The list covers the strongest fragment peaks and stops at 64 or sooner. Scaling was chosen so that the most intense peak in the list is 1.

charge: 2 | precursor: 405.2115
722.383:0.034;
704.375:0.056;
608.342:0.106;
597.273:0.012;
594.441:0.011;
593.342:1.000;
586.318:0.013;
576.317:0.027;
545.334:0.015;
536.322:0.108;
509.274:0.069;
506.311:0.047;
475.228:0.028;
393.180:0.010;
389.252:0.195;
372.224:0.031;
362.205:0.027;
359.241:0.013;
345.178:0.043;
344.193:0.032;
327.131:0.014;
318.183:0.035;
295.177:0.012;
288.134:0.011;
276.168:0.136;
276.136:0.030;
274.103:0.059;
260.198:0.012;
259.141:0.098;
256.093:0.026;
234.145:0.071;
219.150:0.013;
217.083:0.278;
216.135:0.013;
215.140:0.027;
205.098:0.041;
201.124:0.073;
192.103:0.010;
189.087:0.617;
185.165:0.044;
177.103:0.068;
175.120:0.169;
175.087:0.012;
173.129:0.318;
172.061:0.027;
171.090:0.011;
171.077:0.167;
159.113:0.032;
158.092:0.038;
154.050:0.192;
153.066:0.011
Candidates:
- SEGFLTR (high)
Precursor error: +0.7 ppm
Cleavages seen: 6 of 6
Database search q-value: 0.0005
Protein match: dTMP kinase (CTEN210_04498, A0AAD3CL30)
Assigned peaks: 175.120 -> y1+, 276.168 -> y2+, 389.252 -> y3+, 536.322 -> y4+, 593.342 -> y5+, 722.383 -> y6+, 217.083 -> b2+, 274.103 -> b3+, 158.092 -> y1-NH3+, 259.141 -> y2-NH3+, 372.224 -> y3-NH3+, 576.317 -> y5-NH3+, 704.375 -> y6-H2O+, 256.093 -> b3-H2O+, 189.087 -> a2+, 177.103 -> int GF-CO, 205.098 -> int GF, 215.140 -> int LT, 318.183 -> int GFL

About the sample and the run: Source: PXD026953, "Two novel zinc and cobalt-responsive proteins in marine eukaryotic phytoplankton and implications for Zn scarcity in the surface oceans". Conditions of this sample: organism: Thalassiosira pseudonana; strain: CCMP1335; material: whole cells; treatment: cobalt added (no zinc); time: log phase; medium: EDTA-buffered trace metal seawater medium. Enzymatic digestion was performed using trypsin. Spectra were acquired on Q Exactive.